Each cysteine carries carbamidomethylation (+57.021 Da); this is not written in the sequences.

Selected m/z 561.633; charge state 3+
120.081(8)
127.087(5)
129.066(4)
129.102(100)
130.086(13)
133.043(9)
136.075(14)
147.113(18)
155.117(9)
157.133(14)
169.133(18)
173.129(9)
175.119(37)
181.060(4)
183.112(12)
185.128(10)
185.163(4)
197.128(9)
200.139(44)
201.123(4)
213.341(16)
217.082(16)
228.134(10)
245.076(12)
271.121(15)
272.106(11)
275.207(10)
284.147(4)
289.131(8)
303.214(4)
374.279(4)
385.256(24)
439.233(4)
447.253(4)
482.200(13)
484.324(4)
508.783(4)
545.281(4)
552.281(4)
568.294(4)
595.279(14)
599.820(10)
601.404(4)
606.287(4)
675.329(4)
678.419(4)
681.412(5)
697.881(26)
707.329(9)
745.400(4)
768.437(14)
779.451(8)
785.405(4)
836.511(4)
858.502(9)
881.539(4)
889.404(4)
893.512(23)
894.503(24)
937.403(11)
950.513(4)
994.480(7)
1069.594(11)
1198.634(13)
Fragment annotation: y1 +R at 175.12, y2 +K at 303.21, y5 +HQL at 681.41, y6 +S at 768.44, y7 +L at 881.54, y9 +GM at 1069.59, y10 +E at 1198.63, y10^2 at 599.82, y12^2 +PV at 697.88, b2 +CK at 289.13, y3-NH3^2 at 200.14, b2-H2O at 271.12, b2-NH3 at 272.11, a1 at 133.04
Best match: CKPVEGMLSHQLKR
ID confidence: 98%
Mods: only the fixed ones | Theoretical neutral mass: 1681.8756 Da | Matched intensity: 28% | Bonds covered: 8 of 13 | Organism: Dreissena polymorpha | Neutral mass: 1681.877 Da
Probable second peptide in the scan: TGHDALTQEQNLVKK/3 at m/z 561.30, with y1 at 147.11, y2 at 275.21, b5 at 482.20, b6 at 595.28, y5 at 601.40, y7 at 858.50

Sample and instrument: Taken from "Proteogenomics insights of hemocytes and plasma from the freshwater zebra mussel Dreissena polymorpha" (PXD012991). Sample: Dreissena polymorpha. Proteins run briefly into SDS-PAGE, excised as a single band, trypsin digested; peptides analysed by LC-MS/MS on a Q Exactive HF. The protease here was trypsin.